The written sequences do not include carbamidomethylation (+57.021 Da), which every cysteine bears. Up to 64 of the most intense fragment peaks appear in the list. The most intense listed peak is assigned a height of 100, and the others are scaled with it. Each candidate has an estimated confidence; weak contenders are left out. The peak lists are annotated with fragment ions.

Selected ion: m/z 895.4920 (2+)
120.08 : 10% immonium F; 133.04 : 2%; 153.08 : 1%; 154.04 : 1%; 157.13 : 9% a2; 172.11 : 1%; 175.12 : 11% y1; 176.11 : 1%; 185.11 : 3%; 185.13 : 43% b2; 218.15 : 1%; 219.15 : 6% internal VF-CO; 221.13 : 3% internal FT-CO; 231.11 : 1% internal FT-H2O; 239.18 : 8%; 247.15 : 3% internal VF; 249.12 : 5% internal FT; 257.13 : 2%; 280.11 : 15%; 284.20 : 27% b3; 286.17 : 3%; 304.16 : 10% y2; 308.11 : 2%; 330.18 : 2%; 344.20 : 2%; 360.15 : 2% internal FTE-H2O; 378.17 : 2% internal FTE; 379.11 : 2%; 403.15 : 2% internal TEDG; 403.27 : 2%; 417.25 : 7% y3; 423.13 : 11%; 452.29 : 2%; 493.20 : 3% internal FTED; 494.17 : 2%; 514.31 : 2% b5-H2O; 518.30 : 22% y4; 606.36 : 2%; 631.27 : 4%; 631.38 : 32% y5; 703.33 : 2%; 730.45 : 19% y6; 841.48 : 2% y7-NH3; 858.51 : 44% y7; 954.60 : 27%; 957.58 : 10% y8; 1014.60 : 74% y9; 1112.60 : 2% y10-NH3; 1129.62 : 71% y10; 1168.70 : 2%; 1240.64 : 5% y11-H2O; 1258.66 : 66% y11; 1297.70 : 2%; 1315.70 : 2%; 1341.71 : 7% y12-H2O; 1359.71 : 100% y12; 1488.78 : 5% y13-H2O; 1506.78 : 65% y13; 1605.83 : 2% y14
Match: LAVFTEDGVQVLTIER
Estimated confidence: 99%
Modified residues: none; Chemical formula: C80H132N20O26; Error: +4.1 ppm; Matched intensity: 87%; Protein's organism: Trichoplusia ni; Order taken from the database: L1-A2

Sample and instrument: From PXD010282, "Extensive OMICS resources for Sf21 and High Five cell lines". Organisms in this study: Spodoptera frugiperda and Trichoplusia ni. Sample details: strain: High Five; material: cells; extract: tryptic peptides, high pH reversed-phase prefractionated; method: MaxQuant Andromeda peak list, HCD FTMS. The sample was digested using trypsin. Processing: isotope clusters collapsed and converted to charge 1; other peaks left as measured.